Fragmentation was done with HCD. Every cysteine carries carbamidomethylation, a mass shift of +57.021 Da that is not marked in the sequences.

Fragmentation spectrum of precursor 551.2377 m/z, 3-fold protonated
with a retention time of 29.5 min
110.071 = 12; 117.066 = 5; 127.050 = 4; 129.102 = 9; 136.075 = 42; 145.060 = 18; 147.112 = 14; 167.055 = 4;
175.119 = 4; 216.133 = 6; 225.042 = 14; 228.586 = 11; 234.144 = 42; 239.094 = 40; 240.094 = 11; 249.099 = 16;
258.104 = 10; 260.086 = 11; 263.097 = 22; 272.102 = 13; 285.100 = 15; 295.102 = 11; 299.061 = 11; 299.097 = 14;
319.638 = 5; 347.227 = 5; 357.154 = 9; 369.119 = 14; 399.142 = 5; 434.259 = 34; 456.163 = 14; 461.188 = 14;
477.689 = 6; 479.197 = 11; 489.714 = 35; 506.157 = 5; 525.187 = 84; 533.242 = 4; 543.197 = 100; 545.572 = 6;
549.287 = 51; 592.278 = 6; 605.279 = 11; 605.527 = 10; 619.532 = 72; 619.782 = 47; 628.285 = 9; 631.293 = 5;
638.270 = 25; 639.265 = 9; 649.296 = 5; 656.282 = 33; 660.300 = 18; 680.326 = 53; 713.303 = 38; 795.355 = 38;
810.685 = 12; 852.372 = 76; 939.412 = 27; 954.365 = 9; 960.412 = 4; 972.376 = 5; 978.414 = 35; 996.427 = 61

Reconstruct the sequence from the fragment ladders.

The uncharged mass of the precursor at m/z 551.2377 (3+) is 1650.691 Da.

y series, read from the C-terminus, starting from water plus a proton (19.018):
y1 147.112: +128.094 = K
y2 234.144: +87.032 = S
y3 347.227: +113.083 = L/I
y4 434.259: +87.032 = S
y5 549.287: +115.028 = D
y6 680.326: +131.039 = M
y7 795.355: +115.029 = D
y8 852.372: +57.017 = G
y9 939.412: +87.040 = S
y10 996.427: +57.015 = G
The whole peptide (MH+) lies 655.27 above the last y ion, matching a gap of unknown composition

b ions: N-terminus first, starting mass one proton (1.007):
b2 285.100: +284.093 = a gap, perhaps H + M(+15.99)
b3 399.142: +114.042 = N
b4 456.163: +57.021 = G
b5 543.197: +87.034 = S
b6 656.282: +113.085 = L/I
b7 713.303: +57.021 = G
b? 972.376: +259.073 = a gap of unknown composition

So far the sequence reads <gap 284.093>NGSLGSGDMDSLSK, with masses in place of the unread parts. L is written for L/I.

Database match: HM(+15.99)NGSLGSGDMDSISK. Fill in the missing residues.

- HM(+15.99): calculated 284.094, observed 284.093
Total: 1650.698 Da calculated, 1650.691 Da from the precursor.

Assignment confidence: 99%
Ion assignments:
110.071 → immonium H
117.066 → int(GS-CO)
127.050 → int(GS-H2O)
129.102 → y1-H2O
145.060 → int(GS)
147.112 → y1
216.133 → y2-H2O
228.586 → b4²⁺
234.144 → y2
260.086 → int(SGD)
263.097 → b5-H2O²⁺
272.102 → b5²⁺
285.100 → b2
319.638 → b6-H2O²⁺
347.227 → y3
357.154 → b7²⁺
399.142 → b3
434.259 → y4
456.163 → b4
477.689 → b10-H2O²⁺
479.197 → b5-CH4SO
489.714 → y10-H2O²⁺
525.187 → b5-H2O
543.197 → b5
549.287 → y5
592.278 → b6-CH4SO
628.285 → a6
638.270 → b6-H2O
656.282 → b6
680.326 → y6
713.303 → b7
795.355 → y7
852.372 → y8
939.412 → y9
954.365 → b10-H2O
972.376 → b10
978.414 → y10-H2O
996.427 → y10